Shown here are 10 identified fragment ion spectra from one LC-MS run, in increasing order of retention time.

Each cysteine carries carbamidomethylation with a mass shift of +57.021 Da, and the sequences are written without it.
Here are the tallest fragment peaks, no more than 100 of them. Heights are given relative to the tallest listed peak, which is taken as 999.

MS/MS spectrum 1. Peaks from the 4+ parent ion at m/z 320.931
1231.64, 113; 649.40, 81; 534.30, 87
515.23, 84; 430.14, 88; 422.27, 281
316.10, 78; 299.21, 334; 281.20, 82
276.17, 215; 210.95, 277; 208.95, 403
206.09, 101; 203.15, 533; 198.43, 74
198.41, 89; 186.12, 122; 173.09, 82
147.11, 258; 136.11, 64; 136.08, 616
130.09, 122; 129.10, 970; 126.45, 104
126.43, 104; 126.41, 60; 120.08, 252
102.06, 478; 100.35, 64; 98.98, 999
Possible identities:
#1 KGIEGM(ox)NIFKK - near certain, 99%
PTMs: oxidation on M6
Theoretical neutral mass: 1279.6958 Da
Residues the ladder does not order: K1-G2, E4-M6, N7-I8, F9-K10
Peak annotations: Imm-E = 102.06, Imm-F = 120.08, y1-H2O = 129.10, y1-NH3 = 130.09, y1 = 147.11, b2 = 186.12, b3-H2O = 281.20, b3 = 299.21, y3 = 422.27, y5 = 649.40

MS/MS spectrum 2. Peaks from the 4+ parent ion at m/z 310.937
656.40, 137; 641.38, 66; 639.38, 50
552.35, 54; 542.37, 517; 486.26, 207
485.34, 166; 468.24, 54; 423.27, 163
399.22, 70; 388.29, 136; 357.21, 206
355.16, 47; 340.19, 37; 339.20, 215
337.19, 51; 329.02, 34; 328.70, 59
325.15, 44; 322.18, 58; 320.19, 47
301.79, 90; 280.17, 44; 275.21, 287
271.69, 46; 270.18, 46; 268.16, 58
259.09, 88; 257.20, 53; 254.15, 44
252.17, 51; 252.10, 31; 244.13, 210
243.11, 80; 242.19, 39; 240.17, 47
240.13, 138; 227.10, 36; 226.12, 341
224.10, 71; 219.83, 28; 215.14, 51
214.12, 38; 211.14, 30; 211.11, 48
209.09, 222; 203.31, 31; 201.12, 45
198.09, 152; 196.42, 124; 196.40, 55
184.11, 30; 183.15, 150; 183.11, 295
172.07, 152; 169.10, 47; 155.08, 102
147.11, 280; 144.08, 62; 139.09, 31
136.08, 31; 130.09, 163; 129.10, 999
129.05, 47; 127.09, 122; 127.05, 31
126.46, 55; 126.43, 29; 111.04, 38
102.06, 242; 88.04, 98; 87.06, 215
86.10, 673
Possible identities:
#1 DKLEVNGPIKK - near certain, 99%
PTMs: none
Theoretical neutral mass: 1239.7187 Da
Residues the ladder does not order: D1-K2
Peak annotations: Imm-L/I = 86.10, Imm-N = 87.06, a1 = 88.04, Imm-E = 102.06, int GP-CO = 127.09, y1-H2O = 129.10, y1-NH3 = 130.09, int NG-CO = 144.08, y1 = 147.11, int GP = 155.08, int NG = 172.07, int PI-CO = 183.15, int PI = 211.14, int VN = 214.12, b2-H2O = 226.12, b2-NH3 = 227.10, int KL = 242.19, b2 = 244.13, y2-H2O = 257.20, int GPI = 268.16, y5++ = 271.69, y2 = 275.21, y6-NH3++ = 320.19, y6++ = 328.70, b3-H2O = 339.20, b3-NH3 = 340.19, b3 = 357.21, y3 = 388.29, b4-H2O = 468.24, y4 = 485.34, b4 = 486.26, y5 = 542.37, y6-NH3 = 639.38, y6 = 656.40

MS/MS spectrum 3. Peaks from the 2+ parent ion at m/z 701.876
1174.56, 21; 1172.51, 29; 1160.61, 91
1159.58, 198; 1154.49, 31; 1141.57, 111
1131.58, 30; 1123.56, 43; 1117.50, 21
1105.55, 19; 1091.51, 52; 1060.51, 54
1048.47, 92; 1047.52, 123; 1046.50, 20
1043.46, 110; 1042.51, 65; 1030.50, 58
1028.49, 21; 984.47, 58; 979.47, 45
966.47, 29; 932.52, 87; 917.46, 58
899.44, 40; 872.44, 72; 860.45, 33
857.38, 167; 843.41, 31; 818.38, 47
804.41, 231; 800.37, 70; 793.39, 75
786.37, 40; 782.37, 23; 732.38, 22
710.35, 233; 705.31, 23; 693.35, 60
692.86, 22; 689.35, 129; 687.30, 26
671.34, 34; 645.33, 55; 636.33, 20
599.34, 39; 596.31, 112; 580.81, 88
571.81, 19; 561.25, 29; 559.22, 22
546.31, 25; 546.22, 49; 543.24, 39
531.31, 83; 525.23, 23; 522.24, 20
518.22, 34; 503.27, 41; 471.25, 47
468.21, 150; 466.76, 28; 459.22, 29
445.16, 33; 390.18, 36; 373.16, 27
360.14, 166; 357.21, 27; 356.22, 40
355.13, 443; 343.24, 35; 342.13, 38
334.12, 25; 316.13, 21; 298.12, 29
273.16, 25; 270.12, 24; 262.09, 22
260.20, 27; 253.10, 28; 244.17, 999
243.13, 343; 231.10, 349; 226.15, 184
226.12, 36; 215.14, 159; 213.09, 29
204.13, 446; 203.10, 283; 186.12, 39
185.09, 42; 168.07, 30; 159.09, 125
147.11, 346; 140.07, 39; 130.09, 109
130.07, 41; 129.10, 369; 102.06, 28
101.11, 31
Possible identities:
#1 LELDKTGDSTVPK - near certain, 99%
PTMs: none
Theoretical neutral mass: 1401.7351 Da
Residues the ladder does not order: T6-D8, S9-T10
Peak annotations: Imm-K = 101.11, Imm-E = 102.06, y1-H2O = 129.10, y1-NH3 = 130.09, y1 = 147.11, a2 = 215.14, y2-H2O = 226.15, b2 = 243.13, y2 = 244.17, y3 = 343.24, b3 = 356.22, int LDK = 357.21, y9++ = 466.76, b4 = 471.25, y5 = 531.31, y11-H2O++ = 571.81, y11++ = 580.81, b5 = 599.34, y12-H2O++ = 636.33, y12++ = 645.33, precursor-H2O++ = 692.86, y8 = 804.41, b8 = 872.44, y10-NH3 = 1030.50, b10-H2O = 1042.51, y10 = 1047.52, b10 = 1060.51, a11 = 1131.58, b11-H2O = 1141.57, b11 = 1159.58, y11 = 1160.61

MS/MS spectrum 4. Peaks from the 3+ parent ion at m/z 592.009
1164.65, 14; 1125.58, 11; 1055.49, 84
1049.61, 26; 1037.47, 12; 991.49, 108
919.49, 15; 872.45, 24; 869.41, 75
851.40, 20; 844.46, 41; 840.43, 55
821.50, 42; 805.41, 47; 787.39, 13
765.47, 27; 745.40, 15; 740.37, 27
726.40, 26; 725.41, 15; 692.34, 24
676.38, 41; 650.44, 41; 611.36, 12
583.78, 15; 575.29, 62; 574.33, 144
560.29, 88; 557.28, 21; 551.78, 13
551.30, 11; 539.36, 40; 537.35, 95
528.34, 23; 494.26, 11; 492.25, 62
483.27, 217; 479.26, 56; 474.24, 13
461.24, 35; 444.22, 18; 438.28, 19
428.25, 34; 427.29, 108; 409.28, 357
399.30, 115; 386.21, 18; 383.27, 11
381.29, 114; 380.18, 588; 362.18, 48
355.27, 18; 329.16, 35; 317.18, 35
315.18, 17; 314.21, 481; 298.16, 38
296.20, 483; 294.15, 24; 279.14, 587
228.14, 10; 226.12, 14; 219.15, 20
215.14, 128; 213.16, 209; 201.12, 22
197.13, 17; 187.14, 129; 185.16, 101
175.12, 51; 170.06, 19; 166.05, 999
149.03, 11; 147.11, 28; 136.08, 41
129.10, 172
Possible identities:
#1 RIPAVINGLDNKPPNR - very likely, 90%
PTMs: none
Theoretical neutral mass: 1773.0009 Da
Residues the ladder does not order: R1-A4, N7-G8, P14-N15
Peak annotations: y1 = 175.12, y3 = 386.21, b4 = 438.28, y4 = 483.27, b5 = 537.35, y5 = 611.36, b6 = 650.44, y6 = 725.41, b8 = 821.50, y7 = 840.43, b10 = 1049.61

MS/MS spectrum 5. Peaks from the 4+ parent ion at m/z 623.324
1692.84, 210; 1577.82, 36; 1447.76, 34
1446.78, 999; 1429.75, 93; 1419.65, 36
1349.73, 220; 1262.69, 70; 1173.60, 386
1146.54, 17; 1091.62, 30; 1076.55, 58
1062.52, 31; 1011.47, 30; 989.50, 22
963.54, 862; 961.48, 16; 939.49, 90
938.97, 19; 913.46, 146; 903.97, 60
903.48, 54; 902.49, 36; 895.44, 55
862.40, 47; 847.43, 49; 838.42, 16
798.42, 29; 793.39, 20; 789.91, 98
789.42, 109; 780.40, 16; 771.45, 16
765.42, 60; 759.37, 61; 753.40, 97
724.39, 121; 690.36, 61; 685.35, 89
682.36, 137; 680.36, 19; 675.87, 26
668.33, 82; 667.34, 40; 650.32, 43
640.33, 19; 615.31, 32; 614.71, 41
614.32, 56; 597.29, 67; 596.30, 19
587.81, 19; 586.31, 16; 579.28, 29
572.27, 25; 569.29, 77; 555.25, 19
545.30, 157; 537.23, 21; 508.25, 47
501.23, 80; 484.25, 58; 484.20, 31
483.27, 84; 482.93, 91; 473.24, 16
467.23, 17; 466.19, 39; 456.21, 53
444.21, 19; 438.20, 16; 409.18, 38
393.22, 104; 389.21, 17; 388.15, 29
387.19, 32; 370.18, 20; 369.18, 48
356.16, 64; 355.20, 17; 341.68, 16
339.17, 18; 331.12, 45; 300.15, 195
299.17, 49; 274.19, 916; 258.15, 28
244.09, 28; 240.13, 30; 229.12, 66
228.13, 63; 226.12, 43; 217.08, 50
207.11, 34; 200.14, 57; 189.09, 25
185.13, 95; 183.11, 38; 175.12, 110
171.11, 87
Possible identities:
#1 LGSENLALDMPSGNKPLAHGVDVR - near certain, 99%
PTMs: none
Theoretical neutral mass: 2489.2697 Da
Residues the ladder does not order: L1-G2, G13-K15, P16-L17, G20-V21
Peak annotations: b2 = 171.11, y1 = 175.12, int LA = 185.13, int SE-CO = 189.09, int NL-CO = 200.14, int SE = 217.08, int NL = 228.13, int LD = 229.12, b3-H2O = 240.13, int EN = 244.09, b3 = 258.15, y2 = 274.19, int NLA = 299.17, int ALD = 300.15, int SEN = 331.12, y6++ = 341.68, int PSGN = 356.16, b4-H2O = 369.18, b4 = 387.19, int GSEN = 388.15, y3 = 389.21, int HGVD = 409.18, int SENL = 444.21, a5 = 473.24, y14+++ = 482.93, b5-NH3 = 484.20, int PSGNK = 484.25, b5 = 501.23, y5 = 545.30, b6-H2O = 596.30, b6-NH3 = 597.29, b6 = 614.32, b7-H2O = 667.34, b7-NH3 = 668.33, y6 = 682.36, b7 = 685.35, y7 = 753.40, y15++ = 789.42, y16-NH3++ = 838.42, b9 = 913.46, y9 = 963.54, y12 = 1262.69, y13 = 1349.73, y14-NH3 = 1429.75, y14 = 1446.78, y15 = 1577.82, y16 = 1692.84

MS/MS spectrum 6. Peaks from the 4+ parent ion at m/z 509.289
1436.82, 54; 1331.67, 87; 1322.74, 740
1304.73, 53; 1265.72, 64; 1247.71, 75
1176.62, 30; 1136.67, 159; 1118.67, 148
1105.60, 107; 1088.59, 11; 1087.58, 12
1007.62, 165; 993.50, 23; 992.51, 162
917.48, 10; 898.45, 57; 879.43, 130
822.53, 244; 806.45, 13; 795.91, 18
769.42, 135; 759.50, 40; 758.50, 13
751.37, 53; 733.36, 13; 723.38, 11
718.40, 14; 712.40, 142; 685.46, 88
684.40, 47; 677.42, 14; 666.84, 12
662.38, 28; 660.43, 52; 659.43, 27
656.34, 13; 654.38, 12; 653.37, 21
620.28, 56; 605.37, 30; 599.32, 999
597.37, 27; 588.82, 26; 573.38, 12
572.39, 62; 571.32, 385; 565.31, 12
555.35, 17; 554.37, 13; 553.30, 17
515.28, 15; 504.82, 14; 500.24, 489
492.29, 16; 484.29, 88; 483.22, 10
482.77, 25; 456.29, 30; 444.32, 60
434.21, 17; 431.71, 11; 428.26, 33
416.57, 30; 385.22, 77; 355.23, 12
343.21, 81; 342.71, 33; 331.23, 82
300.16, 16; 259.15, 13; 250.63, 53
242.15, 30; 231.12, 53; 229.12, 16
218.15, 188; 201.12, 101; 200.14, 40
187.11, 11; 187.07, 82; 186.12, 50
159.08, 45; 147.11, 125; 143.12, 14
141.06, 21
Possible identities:
#1 DIRDVLGEEGKHIQIIAK - near certain, 99%
PTMs: none
Theoretical neutral mass: 2033.1269 Da
Residues the ladder does not order: D1-I2, G10-K11, I13-Q14
Peak annotations: y1 = 147.11, int GE-CO = 159.08, int GK = 186.12, int GE = 187.07, y2-H2O = 200.14, a2 = 201.12, y2 = 218.15, b2 = 229.12, int IQ = 242.15, b4++ = 250.63, b5++ = 300.16, y3 = 331.23, int IQI = 355.23, b3 = 385.22, y4 = 444.32, b4-NH3 = 483.22, int IRDV = 484.29, int HIQI = 492.29, b4 = 500.24, y5-NH3 = 555.35, a5 = 571.32, b5 = 599.32, y12-NH3++ = 653.37, b12-NH3++ = 666.84, a6 = 684.40, y6 = 685.46, b6 = 712.40, b13-NH3++ = 723.38, b7 = 769.42, b14++ = 795.91, y7 = 822.53, b8 = 898.45, y9 = 1007.62, y10-H2O = 1118.67, y10 = 1136.67, y11-H2O = 1247.71, y11 = 1265.72, y12-H2O = 1304.73, y12 = 1322.74, b12-H2O = 1331.67

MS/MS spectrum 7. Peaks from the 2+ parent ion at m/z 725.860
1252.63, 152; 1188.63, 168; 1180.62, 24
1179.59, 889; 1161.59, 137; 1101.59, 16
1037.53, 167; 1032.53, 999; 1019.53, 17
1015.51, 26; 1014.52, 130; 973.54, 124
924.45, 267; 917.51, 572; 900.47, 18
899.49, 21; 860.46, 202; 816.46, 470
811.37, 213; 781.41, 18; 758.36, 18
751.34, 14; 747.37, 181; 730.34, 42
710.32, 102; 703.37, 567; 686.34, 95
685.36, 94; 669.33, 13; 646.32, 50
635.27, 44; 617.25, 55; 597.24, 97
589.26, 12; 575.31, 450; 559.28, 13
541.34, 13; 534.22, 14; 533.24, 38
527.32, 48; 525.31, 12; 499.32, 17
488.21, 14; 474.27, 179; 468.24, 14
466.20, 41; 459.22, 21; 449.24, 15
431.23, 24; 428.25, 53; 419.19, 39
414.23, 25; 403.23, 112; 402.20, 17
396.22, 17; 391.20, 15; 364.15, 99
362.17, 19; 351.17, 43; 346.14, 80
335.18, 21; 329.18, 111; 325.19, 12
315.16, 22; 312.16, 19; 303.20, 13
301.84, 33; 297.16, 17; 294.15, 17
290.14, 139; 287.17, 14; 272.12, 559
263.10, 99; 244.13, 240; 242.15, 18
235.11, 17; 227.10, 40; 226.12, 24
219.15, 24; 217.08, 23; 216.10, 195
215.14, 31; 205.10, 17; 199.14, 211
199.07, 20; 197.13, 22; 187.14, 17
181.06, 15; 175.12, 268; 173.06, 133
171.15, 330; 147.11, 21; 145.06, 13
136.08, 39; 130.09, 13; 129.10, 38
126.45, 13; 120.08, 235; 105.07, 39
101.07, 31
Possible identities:
#1 DGVFDTLQTAIDR - near certain, 99%
PTMs: none
Theoretical neutral mass: 1449.7100 Da
Residues the ladder does not order: D1-G2
Peak annotations: Imm-Q = 101.07, Imm-F = 120.08, a2 = 145.06, b2 = 173.06, y1 = 175.12, int TL-CO = 187.14, int TL-H2O = 197.13, int DT-H2O = 199.07, int TL = 215.14, int DT = 217.08, int FD-CO = 235.11, int LQ = 242.15, a3 = 244.13, int FD = 263.10, b3 = 272.12, y2 = 290.14, int FDT-H2O = 346.14, int VFD = 362.17, int FDT = 364.15, a4 = 391.20, y3 = 403.23, int LQTA = 414.23, b4 = 419.19, y4 = 474.27, b5 = 534.22, y5 = 575.31, b6-H2O = 617.25, b6 = 635.27, y6-H2O = 685.36, y6-NH3 = 686.34, y6 = 703.37, b7-H2O = 730.34, y7 = 816.46, y8-H2O = 899.49, y8-NH3 = 900.47, y8 = 917.51, y9-H2O = 1014.52, y9-NH3 = 1015.51, y9 = 1032.53, b11 = 1161.59, y10 = 1179.59

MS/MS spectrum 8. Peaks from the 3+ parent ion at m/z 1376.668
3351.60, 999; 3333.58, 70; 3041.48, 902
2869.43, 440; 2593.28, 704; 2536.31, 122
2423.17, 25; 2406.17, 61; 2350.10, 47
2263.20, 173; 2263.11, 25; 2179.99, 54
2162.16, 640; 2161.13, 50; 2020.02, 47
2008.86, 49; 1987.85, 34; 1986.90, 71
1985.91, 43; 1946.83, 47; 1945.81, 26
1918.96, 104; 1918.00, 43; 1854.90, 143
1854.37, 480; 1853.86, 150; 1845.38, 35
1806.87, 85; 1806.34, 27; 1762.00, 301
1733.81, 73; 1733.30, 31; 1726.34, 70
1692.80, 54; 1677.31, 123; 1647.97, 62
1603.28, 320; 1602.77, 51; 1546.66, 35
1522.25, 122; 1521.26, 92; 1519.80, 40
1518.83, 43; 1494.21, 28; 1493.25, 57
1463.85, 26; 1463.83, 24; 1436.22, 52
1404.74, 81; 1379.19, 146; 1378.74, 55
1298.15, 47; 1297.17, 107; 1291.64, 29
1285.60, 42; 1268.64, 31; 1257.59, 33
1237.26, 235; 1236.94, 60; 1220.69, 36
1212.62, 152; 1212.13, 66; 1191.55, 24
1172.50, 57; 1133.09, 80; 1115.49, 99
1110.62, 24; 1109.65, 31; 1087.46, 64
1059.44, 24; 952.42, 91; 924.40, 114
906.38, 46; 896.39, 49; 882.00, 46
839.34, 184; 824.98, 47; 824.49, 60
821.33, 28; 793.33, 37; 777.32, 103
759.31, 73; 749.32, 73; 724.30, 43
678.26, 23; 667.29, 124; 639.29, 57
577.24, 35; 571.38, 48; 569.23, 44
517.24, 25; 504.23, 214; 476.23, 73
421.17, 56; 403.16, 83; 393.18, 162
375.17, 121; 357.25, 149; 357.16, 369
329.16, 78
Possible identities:
#1 EAGYPCVFYGDLYGLCTPTSDNPSPTRPTSGPVTILPK - very likely, 90%
PTMs: only the fixed ones
Theoretical neutral mass: 4126.9656 Da
Residues the ladder does not order: E1-Y4, P5-C6, G10-D11, L12-Y13, P18-D21, P23-S24, P25-R27, P28-V33, T34-I35, L36-K38
Peak annotations: int PCV = 357.16, y3 = 357.25, a4 = 393.18, b4-H2O = 403.16, b4 = 421.17, int PCVF = 504.23, y5 = 571.38, int PCVFY = 667.29, b6 = 678.26, a7 = 749.32, b7-H2O = 759.31, b7 = 777.32, y16++ = 824.49, b8-H2O = 906.38, b8 = 924.40, b9 = 1087.46, y11 = 1109.65, y23++ = 1212.13, y23++ isotope = 1212.62, y24++ = 1268.64, y25++ = 1297.17, y14 = 1463.85, y29++ = 1521.26, y30++ = 1602.77, y16 = 1647.97, y17 = 1762.00, y34-H2O++ = 1845.38, y21 = 2162.16, y22 = 2263.20, y23-NH3 = 2406.17, y24 = 2536.31, y25 = 2593.28, y27 = 2869.43, y29 = 3041.48, y31-H2O = 3333.58, y31 = 3351.60

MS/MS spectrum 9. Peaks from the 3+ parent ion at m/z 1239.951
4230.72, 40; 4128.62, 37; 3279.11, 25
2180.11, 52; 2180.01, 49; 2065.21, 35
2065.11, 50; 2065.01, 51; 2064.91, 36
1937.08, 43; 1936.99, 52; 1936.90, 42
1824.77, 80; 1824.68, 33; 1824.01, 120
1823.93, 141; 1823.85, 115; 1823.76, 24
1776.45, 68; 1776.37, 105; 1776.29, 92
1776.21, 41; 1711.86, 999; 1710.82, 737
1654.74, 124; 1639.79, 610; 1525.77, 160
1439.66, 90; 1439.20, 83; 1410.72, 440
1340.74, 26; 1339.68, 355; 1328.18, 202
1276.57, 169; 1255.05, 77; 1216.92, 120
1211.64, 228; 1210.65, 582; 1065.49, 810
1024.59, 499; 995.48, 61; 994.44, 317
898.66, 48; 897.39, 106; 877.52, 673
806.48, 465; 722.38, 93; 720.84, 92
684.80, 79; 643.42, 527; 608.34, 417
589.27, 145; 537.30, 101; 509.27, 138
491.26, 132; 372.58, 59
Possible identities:
#1 APPGSVVNNNDPNYVDGALLANDAEWFAYGGLLRK - very likely, 90%
PTMs: none
Theoretical neutral mass: 3716.8223 Da
Residues the ladder does not order: A1-V6, N9-D11, P12-N13, D16-A18, G30-K35
Peak annotations: b6-H2O = 491.26, b6 = 509.27, int PPGSVV = 537.30, b7 = 608.34, y6 = 643.42, b8 = 722.38, y7 = 806.48, y8 = 877.52, y9 = 1024.59, b11 = 1065.49, y10 = 1210.65, b13 = 1276.57, y11 = 1339.68, y12 = 1410.72, b14 = 1439.66, y13 = 1525.77, y14 = 1639.79, y15 = 1710.82, y16 = 1823.93, y17 = 1936.99, y20 = 2180.11

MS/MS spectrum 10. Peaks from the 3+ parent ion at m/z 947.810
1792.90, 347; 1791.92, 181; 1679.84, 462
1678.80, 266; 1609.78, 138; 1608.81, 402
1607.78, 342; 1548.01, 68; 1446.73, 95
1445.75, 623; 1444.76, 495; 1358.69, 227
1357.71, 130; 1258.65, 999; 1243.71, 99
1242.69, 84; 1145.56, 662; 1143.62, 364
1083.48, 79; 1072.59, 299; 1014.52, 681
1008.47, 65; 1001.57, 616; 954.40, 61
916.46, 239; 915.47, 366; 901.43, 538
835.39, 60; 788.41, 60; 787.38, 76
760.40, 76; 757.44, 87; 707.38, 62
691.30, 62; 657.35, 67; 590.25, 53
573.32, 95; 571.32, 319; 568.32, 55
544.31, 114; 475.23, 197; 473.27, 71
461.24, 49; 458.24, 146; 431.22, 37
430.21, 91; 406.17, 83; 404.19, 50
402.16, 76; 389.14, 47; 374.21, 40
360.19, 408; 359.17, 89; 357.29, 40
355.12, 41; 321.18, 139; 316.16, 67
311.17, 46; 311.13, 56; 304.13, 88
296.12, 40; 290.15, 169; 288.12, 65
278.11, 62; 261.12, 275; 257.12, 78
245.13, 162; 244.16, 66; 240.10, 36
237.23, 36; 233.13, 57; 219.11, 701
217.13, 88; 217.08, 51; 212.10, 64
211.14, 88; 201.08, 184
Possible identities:
#1 AFANADTPYVLAYSVIMLNTDLHSSK - near certain, 99%
PTMs: none
Theoretical neutral mass: 2840.4055 Da
Residues the ladder does not order: A1-F2, P8-V10, L11-A12, T20-D21, S24-K26
Peak annotations: int DT = 217.08, int IM-CO = 217.13, b2 = 219.11, int PY-CO = 233.13, int IM = 245.13, int ANA = 257.12, int PY = 261.12, int ADT = 288.12, b3 = 290.15, y3 = 321.18, int PYV = 360.19, int NADT = 402.16, b4 = 404.19, y4 = 458.24, int TPYV = 461.24, int PYVL = 473.27, b5 = 475.23, int PYVLA = 544.31, y5 = 571.32, b6 = 590.25, b7 = 691.30, int PYVLAY = 707.38, y7 = 787.38, y8 = 901.43, y9 = 1014.52, y10 = 1145.56, y11 = 1258.65, y12 = 1357.71, y13 = 1444.76, y14 = 1607.78, b16-NH3 = 1679.84, y16 = 1791.92

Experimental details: The sample is from Sordaria macrospora. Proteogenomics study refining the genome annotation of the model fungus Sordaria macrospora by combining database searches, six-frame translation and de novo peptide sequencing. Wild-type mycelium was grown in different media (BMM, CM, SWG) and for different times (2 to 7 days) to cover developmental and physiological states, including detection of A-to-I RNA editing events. The sample: strain: R19027 (wild type); genotype: wild type; genome: PRJNA391581; material: mycelium; time: 7 days; medium: BMM liquid medium; method: trypsin digestion, pH 8. Proteins were digested with trypsin.